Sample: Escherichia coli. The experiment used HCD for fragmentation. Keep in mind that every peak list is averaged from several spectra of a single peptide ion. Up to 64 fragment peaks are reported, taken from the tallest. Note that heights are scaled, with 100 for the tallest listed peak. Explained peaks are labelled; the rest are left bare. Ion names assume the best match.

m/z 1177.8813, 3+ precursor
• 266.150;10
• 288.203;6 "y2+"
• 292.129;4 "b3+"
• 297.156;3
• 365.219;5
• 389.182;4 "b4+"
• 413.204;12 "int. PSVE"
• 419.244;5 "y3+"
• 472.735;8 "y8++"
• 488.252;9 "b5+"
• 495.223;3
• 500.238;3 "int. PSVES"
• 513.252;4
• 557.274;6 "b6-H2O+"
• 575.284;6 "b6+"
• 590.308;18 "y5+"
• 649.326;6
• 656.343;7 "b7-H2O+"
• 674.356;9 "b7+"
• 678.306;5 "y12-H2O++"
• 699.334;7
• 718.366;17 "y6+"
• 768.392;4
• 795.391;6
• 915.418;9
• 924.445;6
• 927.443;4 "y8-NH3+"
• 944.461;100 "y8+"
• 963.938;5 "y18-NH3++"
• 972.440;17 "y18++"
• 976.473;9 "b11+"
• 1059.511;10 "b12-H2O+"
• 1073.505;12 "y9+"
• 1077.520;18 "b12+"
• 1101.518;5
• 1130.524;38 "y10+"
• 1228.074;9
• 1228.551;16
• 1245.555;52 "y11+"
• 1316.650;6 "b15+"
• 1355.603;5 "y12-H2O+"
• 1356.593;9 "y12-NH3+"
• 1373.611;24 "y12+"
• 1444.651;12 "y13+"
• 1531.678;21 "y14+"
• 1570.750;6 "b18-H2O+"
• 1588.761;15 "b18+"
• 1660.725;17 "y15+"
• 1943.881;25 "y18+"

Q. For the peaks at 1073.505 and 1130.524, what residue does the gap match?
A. A gap of 57.019 fits glycine (G), residue mass 57.021.

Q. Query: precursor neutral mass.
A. First m/z − 1.00728, then × 3: 3530.622 Da.

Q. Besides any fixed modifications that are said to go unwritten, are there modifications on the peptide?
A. Yes. The peptide carries the following: deamidation on N26.

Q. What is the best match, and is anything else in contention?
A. AGYPVSVSSGATPAASNAPSVESAQN[Deamidated]GEPEQGNMLR
Probability correct: 99%

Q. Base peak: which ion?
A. m/z 944.461 represents y8+, namely the last 8 residues (PEQGNMLR), charge 1+.